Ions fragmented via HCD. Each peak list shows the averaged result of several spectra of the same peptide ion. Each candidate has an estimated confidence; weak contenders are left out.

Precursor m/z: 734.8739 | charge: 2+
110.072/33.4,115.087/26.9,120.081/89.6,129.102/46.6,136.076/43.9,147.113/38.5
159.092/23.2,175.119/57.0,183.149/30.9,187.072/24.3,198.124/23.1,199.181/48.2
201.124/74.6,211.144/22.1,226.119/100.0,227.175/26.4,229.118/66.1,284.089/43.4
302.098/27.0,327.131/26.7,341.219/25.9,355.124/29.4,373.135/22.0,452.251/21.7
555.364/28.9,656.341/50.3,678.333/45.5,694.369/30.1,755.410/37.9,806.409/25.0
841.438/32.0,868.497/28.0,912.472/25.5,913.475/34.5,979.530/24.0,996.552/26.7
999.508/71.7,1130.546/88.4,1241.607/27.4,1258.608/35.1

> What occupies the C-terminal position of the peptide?
The residue is arginine (R).

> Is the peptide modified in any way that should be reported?
No reportable modification.

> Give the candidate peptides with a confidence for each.
1. IPQMSAFWYAVR, probability 99%

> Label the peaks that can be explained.
120.081 is imm. F | 136.076 is imm. Y | 159.092 is imm. W | 175.119 is y1 | 183.149 is a2 | 211.144 is b2 | 678.333 is y11++ | 694.369 is y5 | 841.438 is y6 | 912.472 is y7 | 999.508 is y8 | 1130.546 is y9 | 1258.608 is y10

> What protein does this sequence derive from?
Maltose/maltodextrin-binding periplasmic protein (malE, P0AEX9), residues 359 to 370.